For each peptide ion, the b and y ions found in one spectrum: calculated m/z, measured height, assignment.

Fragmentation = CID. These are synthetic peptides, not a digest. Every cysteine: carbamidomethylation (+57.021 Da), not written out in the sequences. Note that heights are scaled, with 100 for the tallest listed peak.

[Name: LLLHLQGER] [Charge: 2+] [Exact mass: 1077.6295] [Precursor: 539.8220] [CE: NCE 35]
175.119 <6> [y1]
227.175 <24> [b2]
239.163 <1> [b4++]
245.124 <1> [y4++]
295.705 <2> [b5++]
301.666 <1> [y5++]
304.162 <2> [y2]
340.259 <4> [b3]
370.196 <95> [y6++]
388.245 <1> [b7++]
426.738 <1> [y7++]
477.318 <26> [b4]
483.280 <33> [y8++]
489.242 <55> [y4]
590.402 <26> [b5]
602.326 <100> [y5]
718.461 <15> [b6]
739.385 <84> [y6]
775.482 <2> [b7]
852.469 <54> [y7]
904.525 <10> [b8]
965.553 <2> [y8]
//

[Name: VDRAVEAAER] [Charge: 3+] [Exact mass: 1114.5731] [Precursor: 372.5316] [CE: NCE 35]
175.119 <29> [y1]
186.106 <1> [b3++]
188.103 <9> [y3++]
215.103 <6> [b2]
221.624 <1> [b4++]
223.622 <33> [y4++]
271.158 <36> [b5++]
288.143 <9> [y5++]
304.162 <35> [y2]
335.680 <81> [b6++]
337.677 <4> [y6++]
375.199 <1> [y3]
406.717 <15> [b8++]
442.241 <21> [b4]
446.236 <100> [y4]
451.246 <17> [y8++]
471.238 <2> [b9++]
508.760 <59> [y9++]
541.309 <49> [b5]
575.278 <46> [y5]
670.352 <20> [b6]
674.347 <1> [y6]
741.389 <5> [b7]
812.426 <1> [b8]
//

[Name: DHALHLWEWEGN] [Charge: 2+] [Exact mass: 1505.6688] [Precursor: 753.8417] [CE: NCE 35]
253.093 <5> [b2]
319.125 <6> [y3]
324.130 <4> [b3]
344.182 <1> [b6++]
437.214 <4> [b4]
437.222 <4> [b7++]
501.743 <8> [b8++]
505.204 <17> [y4]
574.273 <8> [b5]
592.280 <1> [y9++]
594.783 <24> [b9++]
634.247 <11> [y5]
659.304 <100> [b10++]
687.357 <66> [b6]
687.815 <66> [b11++]
696.328 <11> [y11++]
820.326 <12> [y6]
873.437 <35> [b7]
933.410 <6> [y7]
1002.479 <49> [b8]
1070.469 <4> [y8]
1183.553 <2> [y9]
1188.558 <30> [b9]
1254.590 <7> [y10]
1317.601 <8> [b10]
1374.623 <2> [b11]
1391.649 <1> [y11]
//

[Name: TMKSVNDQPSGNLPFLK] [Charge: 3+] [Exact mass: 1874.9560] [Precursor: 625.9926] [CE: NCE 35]
204.136 <1> [y3++]
233.095 <6> [b2]
260.197 <4> [y2]
274.149 <1> [b5++]
361.190 <8> [b3]
366.226 <1> [y6++]
388.684 <4> [b7++]
394.737 <3> [y7++]
407.265 <2> [y3]
438.253 <9> [y8++]
448.222 <2> [b4]
452.713 <68> [b8++]
486.779 <100> [y9++]
501.240 <6> [b9++]
504.318 <37> [y4]
547.291 <6> [b5]
550.809 <19> [y10++]
573.266 <8> [b11++]
608.322 <72> [y11++]
617.402 <34> [y5]
630.288 <1> [b12++]
661.334 <8> [b6]
665.344 <2> [y12++]
686.830 <25> [b13++]
731.445 <12> [y6]
735.356 <2> [b14++]
758.394 <16> [y14++]
776.361 <22> [b7]
788.466 <19> [y7]
808.891 <12> [b15++]
822.441 <29> [y15++]
875.499 <20> [y8]
904.419 <64> [b8]
972.551 <66> [y9]
1001.472 <2> [b9]
1088.504 <1> [b10]
1100.610 <1> [y10]
1215.637 <1> [y11]
1372.653 <1> [b13]
//

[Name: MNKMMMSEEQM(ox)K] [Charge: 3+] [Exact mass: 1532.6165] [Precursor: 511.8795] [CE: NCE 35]
147.113 <1> [y1]
211.607 <1> [y3++]
246.091 <5> [b2]
253.117 <1> [b4++]
276.128 <2> [y4++]
294.148 <5> [y2]
318.637 <2> [b5++]
340.650 <3> [y5++]
374.186 <2> [b3]
384.157 <31> [b6++]
384.166 <31> [y6++]
422.207 <7> [y3]
427.673 <6> [b7++]
449.686 <17> [y7++]
492.194 <8> [b8++]
515.206 <1> [y8++]
551.249 <26> [y4]
556.716 <3> [b9++]
580.726 <4> [y9++]
620.745 <3> [b10++]
636.267 <27> [b5]
644.774 <36> [y10++]
680.292 <21> [y5]
694.263 <10> [b11++]
701.795 <100> [y11++]
767.307 <52> [b6]
767.324 <52> [y6]
854.339 <4> [b7]
898.365 <5> [y7]
983.382 <1> [b8]
1029.405 <1> [y8]
1112.424 <1> [b9]
1160.445 <1> [y9]
//

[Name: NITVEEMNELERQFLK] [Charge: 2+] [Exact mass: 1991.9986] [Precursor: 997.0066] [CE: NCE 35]
329.182 <5> [b3]
407.265 <10> [y3]
428.250 <8> [b4]
535.324 <9> [y4]
557.293 <13> [b5]
588.822 <4> [y9++]
654.342 <23> [y10++]
686.336 <23> [b6]
691.425 <61> [y5]
718.864 <34> [y11++]
729.848 <25> [b12++]
783.385 <32> [y12++]
793.878 <33> [b13++]
817.376 <15> [b7]
820.468 <26> [y6]
867.412 <50> [b14++]
883.443 <100> [y14++]
923.954 <21> [b15++]
931.419 <40> [b8]
933.552 <69> [y7]
1060.462 <19> [b9]
1062.594 <17> [y8]
1173.546 <15> [b10]
1176.637 <27> [y9]
1302.588 <21> [b11]
1307.678 <32> [y10]
1436.720 <31> [y11]
1458.689 <20> [b12]
1565.763 <42> [y12]
1586.748 <22> [b13]
1664.831 <22> [y13]
1733.816 <44> [b14]
1765.879 <11> [y14]
1846.900 <34> [b15]
//